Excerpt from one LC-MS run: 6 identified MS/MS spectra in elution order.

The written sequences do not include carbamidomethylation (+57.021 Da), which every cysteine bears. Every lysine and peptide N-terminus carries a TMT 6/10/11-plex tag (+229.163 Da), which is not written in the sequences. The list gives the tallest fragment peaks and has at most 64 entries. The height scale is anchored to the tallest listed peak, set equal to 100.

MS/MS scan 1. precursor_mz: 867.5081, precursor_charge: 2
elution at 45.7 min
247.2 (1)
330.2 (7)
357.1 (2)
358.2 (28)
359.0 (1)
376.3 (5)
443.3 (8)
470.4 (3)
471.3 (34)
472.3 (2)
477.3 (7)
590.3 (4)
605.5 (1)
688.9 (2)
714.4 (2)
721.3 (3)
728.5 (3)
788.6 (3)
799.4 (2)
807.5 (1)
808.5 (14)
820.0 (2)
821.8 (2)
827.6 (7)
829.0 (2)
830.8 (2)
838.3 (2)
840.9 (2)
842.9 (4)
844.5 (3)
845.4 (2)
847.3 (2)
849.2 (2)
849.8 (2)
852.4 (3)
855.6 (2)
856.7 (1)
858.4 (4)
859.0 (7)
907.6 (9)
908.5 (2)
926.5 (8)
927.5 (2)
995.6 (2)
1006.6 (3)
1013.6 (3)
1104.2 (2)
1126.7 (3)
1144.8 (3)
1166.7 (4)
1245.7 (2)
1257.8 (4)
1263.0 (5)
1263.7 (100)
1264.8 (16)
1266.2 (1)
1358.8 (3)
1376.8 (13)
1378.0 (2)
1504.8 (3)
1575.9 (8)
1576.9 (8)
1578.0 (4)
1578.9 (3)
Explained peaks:
| m/z | ion |
|---|---|
| 330.2 | a1 |
| 358.2 | b1 |
| 376.3 | y1 |
| 443.3 | a2 |
| 471.3 | b2 |
| 472.3 | b2 iso1 |
| 477.3 | y2 |
| 590.3 | y3 |
| 728.5 | b4 |
| 808.5 | y5 |
| 827.6 | b5 |
| 907.6 | y6 |
| 926.5 | b6 |
| 927.5 | b6 iso1 |
| 1006.6 | y7 |
| 1013.6 | b7 |
| 1126.7 | b8-H2O |
| 1144.8 | b8 |
| 1166.7 | y8 |
| 1245.7 | y9-H2O |
| 1257.8 | b9 |
| 1263.7 | y9 |
| 1264.8 | y9 iso1 |
| 1376.8 | y10 |
| 1378.0 | y10 iso1 |
Proposed peptides:
1) QIPCVVSMLTK, secure, 99%
Mass error: +1.8 ppm; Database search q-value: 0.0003; Organism: Homo sapiens; Measured neutral mass: 1733.002 Da; Residues whose order the peaks leave open: none

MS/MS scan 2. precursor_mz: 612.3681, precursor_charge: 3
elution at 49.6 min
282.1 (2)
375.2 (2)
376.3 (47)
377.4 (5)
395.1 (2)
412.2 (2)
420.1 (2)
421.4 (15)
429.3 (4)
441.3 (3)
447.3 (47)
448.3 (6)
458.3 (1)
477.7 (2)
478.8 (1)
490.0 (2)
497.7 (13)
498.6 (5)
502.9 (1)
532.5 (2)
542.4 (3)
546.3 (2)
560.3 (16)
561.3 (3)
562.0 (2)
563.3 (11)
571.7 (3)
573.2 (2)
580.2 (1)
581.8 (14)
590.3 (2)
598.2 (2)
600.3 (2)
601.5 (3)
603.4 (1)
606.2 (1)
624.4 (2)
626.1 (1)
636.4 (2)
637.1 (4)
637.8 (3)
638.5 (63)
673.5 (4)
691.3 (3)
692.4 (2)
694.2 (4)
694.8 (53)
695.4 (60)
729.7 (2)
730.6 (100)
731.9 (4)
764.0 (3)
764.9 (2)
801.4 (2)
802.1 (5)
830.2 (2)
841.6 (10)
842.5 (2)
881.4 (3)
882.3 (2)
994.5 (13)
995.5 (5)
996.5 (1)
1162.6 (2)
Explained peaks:
| m/z | ion |
|---|---|
| 376.3 | y1 |
| 377.4 | y1 iso1 |
| 421.4 | y6^2 |
| 429.3 | y2-H2O |
| 447.3 | y2 |
| 448.3 | y2 iso1 |
| 497.7 | b6^2 |
| 546.3 | b7^2 |
| 560.3 | y3 |
| 561.3 | y3 iso1 |
| 581.8 | b8^2 |
| 590.3 | b3 |
| 638.5 | b9^2 |
| 673.5 | y4 |
| 694.8 | b10^2 |
| 730.6 | b11^2 |
| 841.6 | y6 |
| 842.5 | y6 iso1 |
| 881.4 | b5 |
| 882.3 | b5 iso1 |
| 994.5 | b6 |
| 995.5 | b6 iso1 |
| 1162.6 | b8 |
Proposed peptides:
1) SLCYQLPALLAK, secure, 99%
Mass error: +1.8 ppm; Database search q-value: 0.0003; Organism: Homo sapiens; Measured neutral mass: 1834.082 Da; Residues whose order the peaks leave open: S1-C3, Y4-Q5

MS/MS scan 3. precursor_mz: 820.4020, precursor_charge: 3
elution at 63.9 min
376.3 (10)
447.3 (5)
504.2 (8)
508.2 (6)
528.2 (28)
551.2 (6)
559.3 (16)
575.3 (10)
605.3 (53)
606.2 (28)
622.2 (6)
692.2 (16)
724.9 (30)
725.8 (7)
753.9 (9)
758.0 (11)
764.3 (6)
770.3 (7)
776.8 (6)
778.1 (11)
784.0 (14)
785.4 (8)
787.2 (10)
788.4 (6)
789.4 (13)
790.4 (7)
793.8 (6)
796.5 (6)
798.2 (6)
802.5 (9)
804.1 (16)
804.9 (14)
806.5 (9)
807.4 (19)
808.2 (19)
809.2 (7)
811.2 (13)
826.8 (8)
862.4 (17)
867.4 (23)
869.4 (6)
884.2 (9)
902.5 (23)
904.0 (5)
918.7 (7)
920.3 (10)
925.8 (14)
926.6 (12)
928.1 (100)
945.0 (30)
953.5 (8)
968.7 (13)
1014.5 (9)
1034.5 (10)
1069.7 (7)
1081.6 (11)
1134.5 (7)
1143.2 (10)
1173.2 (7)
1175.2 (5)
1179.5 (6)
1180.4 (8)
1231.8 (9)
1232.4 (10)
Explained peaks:
| m/z | ion |
|---|---|
| 508.2 | y3 |
| 528.2 | b3 |
| 605.3 | y4 |
| 606.2 | y4 iso1 |
| 622.2 | y9^2 |
| 692.2 | y5 |
| 770.3 | b11^2 |
| 789.4 | y6-H2O |
| 807.4 | y6 |
| 826.8 | b12^2 |
| 867.4 | b6 |
| 920.3 | y7 |
| 928.1 | b14^2 |
| 1014.5 | b7 |
| 1069.7 | b16^2 |
| 1143.2 | b17^2 |
Proposed peptides:
1) GLQPLEFSDCYLDSPWFR, secure, 99%
Mass error: +0.5 ppm; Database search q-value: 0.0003; Organism: Homo sapiens; Measured neutral mass: 2458.184 Da; Residues whose order the peaks leave open: G1-Q3, P4-E6, S8-D9, C10-Y11

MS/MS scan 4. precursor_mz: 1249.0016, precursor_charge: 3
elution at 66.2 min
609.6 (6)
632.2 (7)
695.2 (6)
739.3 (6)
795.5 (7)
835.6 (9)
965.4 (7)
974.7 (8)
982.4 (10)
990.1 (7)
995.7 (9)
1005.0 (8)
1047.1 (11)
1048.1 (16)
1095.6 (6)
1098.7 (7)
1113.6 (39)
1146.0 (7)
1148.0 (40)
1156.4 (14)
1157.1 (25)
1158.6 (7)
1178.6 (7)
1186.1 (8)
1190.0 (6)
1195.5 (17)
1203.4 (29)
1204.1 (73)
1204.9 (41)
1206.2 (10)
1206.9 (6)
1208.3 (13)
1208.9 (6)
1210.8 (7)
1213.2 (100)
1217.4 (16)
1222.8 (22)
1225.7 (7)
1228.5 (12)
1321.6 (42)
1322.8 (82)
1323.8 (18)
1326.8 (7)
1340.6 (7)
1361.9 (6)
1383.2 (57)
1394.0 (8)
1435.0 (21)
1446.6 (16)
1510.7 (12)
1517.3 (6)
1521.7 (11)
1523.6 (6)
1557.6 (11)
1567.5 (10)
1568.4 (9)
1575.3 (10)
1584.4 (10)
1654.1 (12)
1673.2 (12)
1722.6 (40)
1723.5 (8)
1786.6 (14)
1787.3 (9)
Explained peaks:
| m/z | ion |
|---|---|
| 695.2 | b9^2 |
| 982.4 | y8 |
| 1047.1 | b15^2 |
| 1095.6 | y9 |
| 1113.6 | y19-H2O^2 |
| 1156.4 | b17^2 |
| 1204.1 | b18-H2O^2 or b18-NH3^2 |
| 1222.8 | y21^2 |
| 1321.6 | y11 |
| 1435.0 | y12 |
| 1446.6 | b22^2 |
| 1510.7 | b23^2 |
| 1521.7 | y13 |
| 1523.6 | y27^2 |
| 1567.5 | b24^2 |
Proposed peptides:
1) KLDLDNSGSLSVEEFMSLPELQQNPLVQR, probable, 90%
Mass error: +0.5 ppm; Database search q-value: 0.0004; Organism: Homo sapiens; Measured neutral mass: 3743.983 Da; Residues whose order the peaks leave open: K1-L2, D3-G8, L10-F15, P19-E20, P25-R29

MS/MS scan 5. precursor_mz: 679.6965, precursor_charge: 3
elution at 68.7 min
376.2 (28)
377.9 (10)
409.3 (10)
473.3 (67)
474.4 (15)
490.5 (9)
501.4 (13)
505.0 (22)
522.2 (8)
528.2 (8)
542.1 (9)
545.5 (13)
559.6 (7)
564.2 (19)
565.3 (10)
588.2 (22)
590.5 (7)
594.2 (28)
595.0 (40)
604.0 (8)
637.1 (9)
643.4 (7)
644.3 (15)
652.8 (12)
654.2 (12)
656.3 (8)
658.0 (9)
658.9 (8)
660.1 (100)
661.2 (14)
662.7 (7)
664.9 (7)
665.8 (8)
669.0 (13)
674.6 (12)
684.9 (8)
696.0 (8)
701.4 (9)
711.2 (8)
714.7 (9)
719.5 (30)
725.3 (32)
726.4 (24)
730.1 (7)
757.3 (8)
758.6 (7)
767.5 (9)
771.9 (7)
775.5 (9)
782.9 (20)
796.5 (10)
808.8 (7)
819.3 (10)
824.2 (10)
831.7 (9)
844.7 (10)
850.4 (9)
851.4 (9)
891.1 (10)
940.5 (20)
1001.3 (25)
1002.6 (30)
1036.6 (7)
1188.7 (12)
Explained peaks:
| m/z | ion |
|---|---|
| 376.2 | y1 |
| 473.3 | y2 |
| 474.4 | y2 iso1 |
| 501.4 | b7^2 |
| 588.2 | y3 |
| 594.2 | b8^2 |
| 660.1 | b9^2 |
| 719.5 | y4 |
| 725.3 | b10^2 |
| 782.9 | b11^2 |
| 831.7 | b12^2 |
| 850.4 | y5 |
| 1001.3 | b7 |
| 1036.6 | y6 |
Proposed peptides:
1) MNTLQAIWMMDPK, secure, 99%
Mass error: +0.7 ppm; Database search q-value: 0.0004; Organism: Homo sapiens; Measured neutral mass: 2036.068 Da; Residues whose order the peaks leave open: M1-I7

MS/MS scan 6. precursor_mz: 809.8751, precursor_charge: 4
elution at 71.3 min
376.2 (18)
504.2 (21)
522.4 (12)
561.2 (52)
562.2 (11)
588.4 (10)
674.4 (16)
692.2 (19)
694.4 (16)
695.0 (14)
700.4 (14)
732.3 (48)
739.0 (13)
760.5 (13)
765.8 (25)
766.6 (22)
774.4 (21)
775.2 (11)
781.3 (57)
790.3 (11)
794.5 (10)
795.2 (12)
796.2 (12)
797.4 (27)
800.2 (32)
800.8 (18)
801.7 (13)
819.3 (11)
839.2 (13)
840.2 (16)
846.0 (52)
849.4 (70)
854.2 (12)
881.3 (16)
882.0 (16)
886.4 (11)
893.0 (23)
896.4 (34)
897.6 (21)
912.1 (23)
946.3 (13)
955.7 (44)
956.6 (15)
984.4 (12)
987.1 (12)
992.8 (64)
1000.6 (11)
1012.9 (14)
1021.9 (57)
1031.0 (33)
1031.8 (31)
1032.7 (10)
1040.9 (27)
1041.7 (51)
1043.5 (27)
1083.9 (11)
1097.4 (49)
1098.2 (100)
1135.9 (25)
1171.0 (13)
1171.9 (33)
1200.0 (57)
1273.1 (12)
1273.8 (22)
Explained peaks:
| m/z | ion |
|---|---|
| 504.2 | y4 |
| 522.4 | y9^2 |
| 561.2 | y5 |
| 562.2 | y5 iso1 |
| 674.4 | b6 |
| 692.2 | y6 |
| 794.5 | y15^2 |
| 839.2 | y7 |
| 896.4 | y8 |
| 897.6 | y8 iso1 |
| 955.7 | b17^2 |
| 1012.9 | b19^2 |
| 1040.9 | b20^2 |
| 1043.5 | y9 |
| 1097.4 | b21^2 |
| 1171.0 | b22^2 |
| 1200.0 | b23^2 |
| 1273.1 | b24^2 or y24-H2O^2 |
Proposed peptides:
1) EGSGGGGGM[Oxidation]DDIFSHIFGGGLFGFMGNQSR, probable, 90%
Mass error: +1.8 ppm; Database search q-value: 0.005; Organism: Homo sapiens; Measured neutral mass: 3235.471 Da; Residues whose order the peaks leave open: E1-G6, G7-H15, I16-F17, N27-R30

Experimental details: The sample was sourced from Homo sapiens. Protease: trypsin. MS2 spectra: CID, acquired on Orbitrap Fusion. Low-resolution MS/MS; allow 0.5 m/z on fragment masses.